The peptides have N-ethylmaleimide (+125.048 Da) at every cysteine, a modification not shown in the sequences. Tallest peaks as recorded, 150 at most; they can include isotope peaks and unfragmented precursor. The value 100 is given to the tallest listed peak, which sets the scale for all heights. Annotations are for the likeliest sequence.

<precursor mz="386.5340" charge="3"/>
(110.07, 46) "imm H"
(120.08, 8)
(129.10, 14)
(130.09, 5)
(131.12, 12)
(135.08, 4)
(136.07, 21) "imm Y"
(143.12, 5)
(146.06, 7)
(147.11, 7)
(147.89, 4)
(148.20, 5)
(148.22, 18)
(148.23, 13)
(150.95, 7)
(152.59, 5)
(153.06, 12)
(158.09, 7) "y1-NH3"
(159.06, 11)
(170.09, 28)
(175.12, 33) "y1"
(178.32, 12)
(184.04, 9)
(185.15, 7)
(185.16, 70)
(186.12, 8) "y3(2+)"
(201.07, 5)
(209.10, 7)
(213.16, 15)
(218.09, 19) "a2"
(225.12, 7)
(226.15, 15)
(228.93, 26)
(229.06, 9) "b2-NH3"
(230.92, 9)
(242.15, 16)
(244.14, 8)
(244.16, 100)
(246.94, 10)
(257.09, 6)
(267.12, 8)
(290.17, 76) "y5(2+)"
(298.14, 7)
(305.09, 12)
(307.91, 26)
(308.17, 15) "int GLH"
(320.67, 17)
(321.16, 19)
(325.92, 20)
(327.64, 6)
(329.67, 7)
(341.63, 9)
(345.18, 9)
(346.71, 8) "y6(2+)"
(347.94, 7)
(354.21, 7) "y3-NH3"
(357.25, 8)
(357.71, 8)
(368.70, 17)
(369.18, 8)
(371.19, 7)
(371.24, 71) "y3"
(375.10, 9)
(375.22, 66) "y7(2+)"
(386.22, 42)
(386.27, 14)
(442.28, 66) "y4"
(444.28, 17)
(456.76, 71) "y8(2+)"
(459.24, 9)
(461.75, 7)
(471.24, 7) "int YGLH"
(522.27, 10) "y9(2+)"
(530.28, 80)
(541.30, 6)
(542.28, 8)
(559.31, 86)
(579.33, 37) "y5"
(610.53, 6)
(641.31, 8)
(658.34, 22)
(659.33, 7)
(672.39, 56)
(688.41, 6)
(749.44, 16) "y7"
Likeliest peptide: NMYGLHAPVR
Probability: 0.99
Not ruled out: none
Mods: none; Elemental formula: C51H80N16O13S; Calculated monoisotopic mass: 1156.5811 Da; Intensity explained: 36%; Cleavages seen: 8 of 9; Observed mass: 1156.580 Da; Order not shown by the fragments: P8-V9

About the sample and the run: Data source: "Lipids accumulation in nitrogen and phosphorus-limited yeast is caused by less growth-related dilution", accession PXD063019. Species listed for the study: Yarrowia lipolytica and Rhodotorula toruloides. The sample: strain: IFO0880; material: cells; method: label-free data-dependent acquisition, Orbitrap Fusion Lumos. The proteins had been digested by trypsin. Frag. method: HCD.